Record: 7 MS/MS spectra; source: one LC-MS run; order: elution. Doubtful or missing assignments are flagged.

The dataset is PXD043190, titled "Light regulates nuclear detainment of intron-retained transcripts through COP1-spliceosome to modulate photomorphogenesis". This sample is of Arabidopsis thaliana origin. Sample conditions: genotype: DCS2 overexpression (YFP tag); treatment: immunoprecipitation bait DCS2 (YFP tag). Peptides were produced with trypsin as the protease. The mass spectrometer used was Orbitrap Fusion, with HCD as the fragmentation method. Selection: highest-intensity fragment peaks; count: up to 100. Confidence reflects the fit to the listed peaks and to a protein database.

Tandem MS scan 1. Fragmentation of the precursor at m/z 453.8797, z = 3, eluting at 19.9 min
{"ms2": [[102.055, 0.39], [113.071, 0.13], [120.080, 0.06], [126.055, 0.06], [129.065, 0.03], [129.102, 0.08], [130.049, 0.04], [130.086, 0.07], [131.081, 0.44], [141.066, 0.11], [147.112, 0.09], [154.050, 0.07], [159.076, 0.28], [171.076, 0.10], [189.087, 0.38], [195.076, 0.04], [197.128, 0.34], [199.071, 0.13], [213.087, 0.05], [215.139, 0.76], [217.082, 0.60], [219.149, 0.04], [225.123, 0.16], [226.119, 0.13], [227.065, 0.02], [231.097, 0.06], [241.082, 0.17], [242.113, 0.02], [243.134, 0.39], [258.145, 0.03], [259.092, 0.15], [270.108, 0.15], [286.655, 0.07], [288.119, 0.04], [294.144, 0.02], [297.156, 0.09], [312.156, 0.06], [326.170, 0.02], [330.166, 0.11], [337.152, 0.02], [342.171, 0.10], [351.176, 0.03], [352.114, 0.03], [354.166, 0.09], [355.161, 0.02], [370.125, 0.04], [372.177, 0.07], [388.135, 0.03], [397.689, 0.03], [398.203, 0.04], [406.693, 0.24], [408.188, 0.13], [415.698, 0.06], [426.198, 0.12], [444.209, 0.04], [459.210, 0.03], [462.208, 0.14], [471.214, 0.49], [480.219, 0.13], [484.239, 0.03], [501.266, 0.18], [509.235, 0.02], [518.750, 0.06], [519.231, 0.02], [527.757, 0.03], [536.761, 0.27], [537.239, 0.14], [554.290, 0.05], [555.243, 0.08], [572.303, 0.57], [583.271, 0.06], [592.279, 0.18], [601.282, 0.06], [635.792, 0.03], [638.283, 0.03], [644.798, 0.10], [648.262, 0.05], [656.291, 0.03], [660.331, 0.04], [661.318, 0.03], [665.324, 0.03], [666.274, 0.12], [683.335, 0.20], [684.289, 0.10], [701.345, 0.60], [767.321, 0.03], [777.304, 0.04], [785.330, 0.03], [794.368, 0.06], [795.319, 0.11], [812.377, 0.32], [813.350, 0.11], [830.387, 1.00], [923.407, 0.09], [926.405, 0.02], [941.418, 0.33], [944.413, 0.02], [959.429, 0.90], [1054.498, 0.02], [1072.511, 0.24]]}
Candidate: ASELEEEAD[-18.0106]KEK
Confidence: 65%
Not ruled out: ASELEEEADKE[-18.0106]K, probability 25%
Too few site-determining ions to place the modification firmly.
Ions assigned (top candidate): 102.06 = E immonium; 129.10 = y1-H2O; 130.09 = y1-NH3; 131.08 = a2; 141.07 = b2-H2O; 147.11 = y1; 159.08 = b2; 189.09 = int. SE-CO; 199.07 = int. SE-H2O; 215.14 = int. EL-CO; 217.08 = int. SE; 225.12 = int. EL-H2O; 226.12 = int. D[-18.0106]K; 231.10 = int. EE-CO; 241.08 = int. EE-H2O; 243.13 = int. EL; 258.15 = y2-H2O; 259.09 = int. EE; 270.11 = b3-H2O; 286.66 = y5 2+; 288.12 = b3; 297.16 = int. AD[-18.0106]K; 312.16 = int. SEL-H2O; 330.17 = int. SEL; 337.15 = int. D[-18.0106]KE-H2O; 342.17 = y6-H2O 2+; 351.18 = y6 2+; 354.17 = int. ELE-H2O; 355.16 = int. D[-18.0106]KE; 370.13 = int. EEE-H2O; 372.18 = int. ELE; 388.14 = int. EEE; 406.69 = y7-H2O 2+; 415.70 = y7 2+; 426.20 = int. EAD[-18.0106]K; 459.21 = int. SELE; 471.21 = y8-H2O 2+; 480.22 = y8 2+; 484.24 = y4-NH3; 501.27 = y4; 527.76 = y9-H2O 2+; 536.76 = y9 2+; 554.29 = y5-H2O; 572.30 = y5; 592.28 = y10-H2O 2+; 601.28 = y10 2+; 635.79 = y11-H2O 2+; 644.80 = y11 2+; 683.34 = y6-H2O; 701.35 = y6; 812.38 = y7-H2O; 830.39 = y7; 941.42 = y8-H2O; 959.43 = y8; 1054.50 = y9-H2O; 1072.51 = y9

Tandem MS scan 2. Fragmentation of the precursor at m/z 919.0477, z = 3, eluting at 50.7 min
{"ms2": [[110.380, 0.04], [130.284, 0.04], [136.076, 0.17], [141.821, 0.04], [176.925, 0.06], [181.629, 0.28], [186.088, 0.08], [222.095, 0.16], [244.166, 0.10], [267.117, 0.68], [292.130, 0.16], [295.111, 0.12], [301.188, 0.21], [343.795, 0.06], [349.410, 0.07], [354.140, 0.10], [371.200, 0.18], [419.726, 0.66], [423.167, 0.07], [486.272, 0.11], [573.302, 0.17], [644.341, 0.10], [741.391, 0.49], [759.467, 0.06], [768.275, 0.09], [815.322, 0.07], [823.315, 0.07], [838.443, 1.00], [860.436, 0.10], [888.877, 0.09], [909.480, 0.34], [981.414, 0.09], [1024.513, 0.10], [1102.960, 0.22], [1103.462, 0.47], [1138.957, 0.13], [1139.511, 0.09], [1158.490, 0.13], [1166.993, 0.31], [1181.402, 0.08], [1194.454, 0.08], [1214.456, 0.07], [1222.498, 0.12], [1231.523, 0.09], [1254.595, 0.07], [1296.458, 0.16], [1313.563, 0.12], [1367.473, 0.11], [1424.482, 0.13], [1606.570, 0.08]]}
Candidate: MYQGAGGEAGGPGASGMDDDAPPASGGAGPK, carrying a sodium ion in place of a proton (+21.982 Da) at an undetermined site
Confidence: 90%
Ions assigned: 136.08 = Y immonium; 186.09 = int. QG; 244.17 = y2; 267.12 = a2; 292.13 = int. YQ; 295.11 = b2; 301.19 = y3; 371.20 = y9 2+; 419.73 = y10 2+; 423.17 = b3; 486.27 = y6; 573.30 = y7; 644.34 = y8; 741.39 = y9; 838.44 = y10; 888.88 = y20 2+; 909.48 = y11; 981.41 = y23 2+; 1024.51 = y12; 1102.96 = y26 2+; 1103.46 = y26 2+ iso1; 1158.49 = y28-NH3 2+; 1166.99 = y28 2+; 1222.50 = y29-NH3 2+

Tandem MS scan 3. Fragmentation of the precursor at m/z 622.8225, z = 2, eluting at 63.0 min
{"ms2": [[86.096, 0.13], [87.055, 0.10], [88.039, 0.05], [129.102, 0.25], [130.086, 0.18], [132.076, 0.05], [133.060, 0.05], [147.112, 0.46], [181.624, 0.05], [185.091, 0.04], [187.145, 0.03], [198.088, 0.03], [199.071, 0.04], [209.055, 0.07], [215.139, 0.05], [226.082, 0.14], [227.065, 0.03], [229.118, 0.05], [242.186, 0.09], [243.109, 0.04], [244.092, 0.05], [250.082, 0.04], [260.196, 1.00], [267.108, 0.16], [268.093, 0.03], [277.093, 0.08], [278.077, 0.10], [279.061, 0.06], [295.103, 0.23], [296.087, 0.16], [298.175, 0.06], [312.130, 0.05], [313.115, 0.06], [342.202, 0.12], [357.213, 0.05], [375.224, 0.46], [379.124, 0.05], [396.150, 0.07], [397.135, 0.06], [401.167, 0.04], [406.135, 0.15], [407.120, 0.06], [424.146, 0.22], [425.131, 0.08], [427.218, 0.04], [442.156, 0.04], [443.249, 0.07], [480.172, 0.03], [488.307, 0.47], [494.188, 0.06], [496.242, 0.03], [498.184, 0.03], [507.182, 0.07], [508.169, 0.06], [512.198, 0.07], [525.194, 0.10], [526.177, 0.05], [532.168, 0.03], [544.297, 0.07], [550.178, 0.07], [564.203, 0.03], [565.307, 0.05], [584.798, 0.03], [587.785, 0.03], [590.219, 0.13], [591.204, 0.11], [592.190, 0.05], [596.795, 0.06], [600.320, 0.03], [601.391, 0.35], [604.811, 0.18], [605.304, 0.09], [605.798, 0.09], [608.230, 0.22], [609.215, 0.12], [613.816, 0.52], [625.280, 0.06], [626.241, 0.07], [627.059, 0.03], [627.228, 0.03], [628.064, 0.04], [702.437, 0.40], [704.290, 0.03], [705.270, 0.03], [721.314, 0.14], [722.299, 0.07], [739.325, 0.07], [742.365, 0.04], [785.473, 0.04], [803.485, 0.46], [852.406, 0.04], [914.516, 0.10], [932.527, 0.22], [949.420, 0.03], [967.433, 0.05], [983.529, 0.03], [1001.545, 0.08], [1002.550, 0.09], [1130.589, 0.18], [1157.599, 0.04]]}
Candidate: none found

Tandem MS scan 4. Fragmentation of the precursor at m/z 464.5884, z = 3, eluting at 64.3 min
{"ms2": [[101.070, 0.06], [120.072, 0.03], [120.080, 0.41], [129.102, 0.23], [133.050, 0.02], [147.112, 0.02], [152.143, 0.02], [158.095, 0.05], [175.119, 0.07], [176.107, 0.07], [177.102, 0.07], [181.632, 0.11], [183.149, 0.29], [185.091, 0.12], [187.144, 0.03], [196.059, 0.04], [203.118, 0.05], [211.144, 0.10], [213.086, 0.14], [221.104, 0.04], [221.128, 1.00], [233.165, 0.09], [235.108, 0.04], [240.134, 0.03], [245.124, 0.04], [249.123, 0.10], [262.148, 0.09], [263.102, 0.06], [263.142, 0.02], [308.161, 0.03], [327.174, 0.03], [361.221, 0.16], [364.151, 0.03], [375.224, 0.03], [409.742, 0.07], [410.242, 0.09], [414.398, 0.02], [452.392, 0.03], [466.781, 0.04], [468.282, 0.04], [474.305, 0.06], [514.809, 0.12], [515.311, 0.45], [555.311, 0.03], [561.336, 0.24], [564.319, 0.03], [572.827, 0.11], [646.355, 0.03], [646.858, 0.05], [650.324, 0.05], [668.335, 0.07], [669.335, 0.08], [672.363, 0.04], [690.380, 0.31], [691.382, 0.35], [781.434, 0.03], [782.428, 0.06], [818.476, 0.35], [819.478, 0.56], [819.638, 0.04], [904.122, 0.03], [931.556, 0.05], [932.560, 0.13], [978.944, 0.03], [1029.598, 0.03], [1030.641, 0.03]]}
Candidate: TFDPIKESIVSR
Confidence: 99%
Formula: C62H102N16O20
Precursor error: -1.6 ppm
Matched intensity: 54%
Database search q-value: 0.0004
Ions assigned: 120.08 = F immonium; 158.10 = y1-NH3; 175.12 = y1; 183.15 = int. PI-CO; 185.09 = int. DP-CO; 211.14 = int. PI; 213.09 = int. DP; 221.13 = a2; 235.11 = int. FD-CO; 245.12 = y2-NH3; 249.12 = b2; 262.15 = y2; 263.10 = int. FD; 361.22 = y3; 364.15 = b3; 409.74 = y7 2+; 468.28 = int. PIKE; 474.31 = y4; 514.81 = y9 2+; 555.31 = int. PIKES; 561.34 = y5; 672.36 = y6-H2O; 690.38 = y6; 818.48 = y7; 931.56 = y8

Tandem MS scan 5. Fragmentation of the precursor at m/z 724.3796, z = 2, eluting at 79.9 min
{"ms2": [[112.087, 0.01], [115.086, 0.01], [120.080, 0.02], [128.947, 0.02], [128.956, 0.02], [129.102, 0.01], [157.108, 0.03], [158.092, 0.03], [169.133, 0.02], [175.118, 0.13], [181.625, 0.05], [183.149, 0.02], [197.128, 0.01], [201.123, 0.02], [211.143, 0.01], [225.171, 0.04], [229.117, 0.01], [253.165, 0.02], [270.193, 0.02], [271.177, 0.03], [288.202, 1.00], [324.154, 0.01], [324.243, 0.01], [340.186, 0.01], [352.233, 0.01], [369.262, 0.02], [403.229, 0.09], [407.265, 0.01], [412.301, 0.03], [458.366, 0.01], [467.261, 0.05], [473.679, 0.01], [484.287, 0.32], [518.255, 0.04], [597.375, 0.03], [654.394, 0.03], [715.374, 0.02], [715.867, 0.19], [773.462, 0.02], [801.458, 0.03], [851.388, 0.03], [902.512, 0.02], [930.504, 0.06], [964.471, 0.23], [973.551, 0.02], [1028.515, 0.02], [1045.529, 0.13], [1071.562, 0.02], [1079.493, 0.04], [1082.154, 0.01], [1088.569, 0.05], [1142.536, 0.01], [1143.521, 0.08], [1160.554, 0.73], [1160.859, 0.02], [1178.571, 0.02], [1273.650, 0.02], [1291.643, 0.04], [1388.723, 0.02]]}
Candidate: RLVDLGFEDDIR
Confidence: 99%
Formula: C63H102N18O21
Precursor error: -1.4 ppm
Matched intensity: 89%
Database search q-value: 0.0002
Ions assigned: 112.09 = R-NH3 immonium; 120.08 = F immonium; 157.11 = y1-H2O; 158.09 = y1-NH3; 175.12 = y1; 201.12 = int. DL-CO; 229.12 = int. DL; 253.17 = b2-NH3; 270.19 = b2; 271.18 = y2-NH3; 288.20 = y2; 352.23 = b3-NH3; 369.26 = b3; 403.23 = y3; 467.26 = b4-NH3; 484.29 = b4; 518.26 = y4; 597.38 = b5; 654.39 = b6; 715.37 = prec-H2O 2+; 715.87 = prec-NH3 2+; 773.46 = a7; 801.46 = b7; 851.39 = y7; 902.51 = a8; 930.50 = b8; 964.47 = y8; 1028.52 = b9-NH3; 1045.53 = b9; 1079.49 = y9; 1142.54 = b10-H2O; 1143.52 = b10-NH3; 1160.55 = b10; 1178.57 = y10; 1273.65 = b11; 1291.64 = y11

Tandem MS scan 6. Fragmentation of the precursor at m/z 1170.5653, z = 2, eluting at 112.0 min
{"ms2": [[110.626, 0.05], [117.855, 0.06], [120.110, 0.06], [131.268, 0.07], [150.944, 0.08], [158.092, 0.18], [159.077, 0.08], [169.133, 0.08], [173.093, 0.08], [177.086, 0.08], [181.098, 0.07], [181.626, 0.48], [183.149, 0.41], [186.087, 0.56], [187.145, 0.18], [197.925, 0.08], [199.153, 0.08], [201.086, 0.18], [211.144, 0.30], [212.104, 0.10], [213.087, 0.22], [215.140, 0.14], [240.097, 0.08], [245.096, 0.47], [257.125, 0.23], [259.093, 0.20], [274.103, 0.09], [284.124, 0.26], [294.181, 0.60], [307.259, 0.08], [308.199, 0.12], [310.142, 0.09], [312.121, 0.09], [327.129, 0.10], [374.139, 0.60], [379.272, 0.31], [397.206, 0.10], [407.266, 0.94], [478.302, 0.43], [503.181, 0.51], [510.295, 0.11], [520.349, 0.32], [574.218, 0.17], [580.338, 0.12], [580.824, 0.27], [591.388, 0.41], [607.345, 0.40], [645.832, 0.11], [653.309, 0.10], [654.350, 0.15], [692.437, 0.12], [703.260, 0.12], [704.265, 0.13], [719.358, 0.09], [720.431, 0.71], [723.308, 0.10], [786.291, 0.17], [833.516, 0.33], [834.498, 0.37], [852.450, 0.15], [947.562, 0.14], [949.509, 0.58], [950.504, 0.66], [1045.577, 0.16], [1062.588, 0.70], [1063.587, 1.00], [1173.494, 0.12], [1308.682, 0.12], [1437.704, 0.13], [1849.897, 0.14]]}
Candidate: IPPVLAELNDPM[+15.9949]EEAETIANAS
Confidence: 90%
Formula: C100H162N24O38S
Precursor error: -1.8 ppm
Matched intensity: 49%
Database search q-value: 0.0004
Ions assigned: 159.08 = y2-H2O; 177.09 = y2; 183.15 = a2; 211.14 = b2; 257.13 = int. ANA; 274.10 = y3-NH3; 294.18 = int. PPV; 308.20 = b3; 327.13 = int. NDP; 374.14 = int. PM[+15.9949]E; 379.27 = a4; 407.27 = b4; 478.30 = int. PPVLA; 503.18 = int. PM[+15.9949]EE; 510.30 = int. PVLAE; 520.35 = b5; 574.22 = int. PM[+15.9949]EEA; 591.39 = b6; 607.35 = int. PPVLAE; 692.44 = a7; 703.26 = int. PM[+15.9949]EEAE; 720.43 = b7; 833.52 = b8; 947.56 = b9; 1062.59 = b10

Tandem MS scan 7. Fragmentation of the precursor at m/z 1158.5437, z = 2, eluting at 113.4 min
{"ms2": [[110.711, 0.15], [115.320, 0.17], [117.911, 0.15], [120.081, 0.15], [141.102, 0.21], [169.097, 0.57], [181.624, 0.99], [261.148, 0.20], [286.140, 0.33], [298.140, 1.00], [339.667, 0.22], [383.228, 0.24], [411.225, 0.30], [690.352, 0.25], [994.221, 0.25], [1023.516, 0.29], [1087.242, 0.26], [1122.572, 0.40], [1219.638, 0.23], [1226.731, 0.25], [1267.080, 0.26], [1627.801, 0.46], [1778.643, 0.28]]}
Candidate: GLDFPDIQHVINYDMPAEIE
Confidence: 60%
Not ruled out: none of these, probability 40%
Ions assigned: 120.08 = F immonium; 261.15 = y2; 286.14 = b3; 298.14 = int. PAE; 411.23 = int. PAEI; 690.35 = int. PDIQHV; 1122.57 = b10; 1627.80 = b14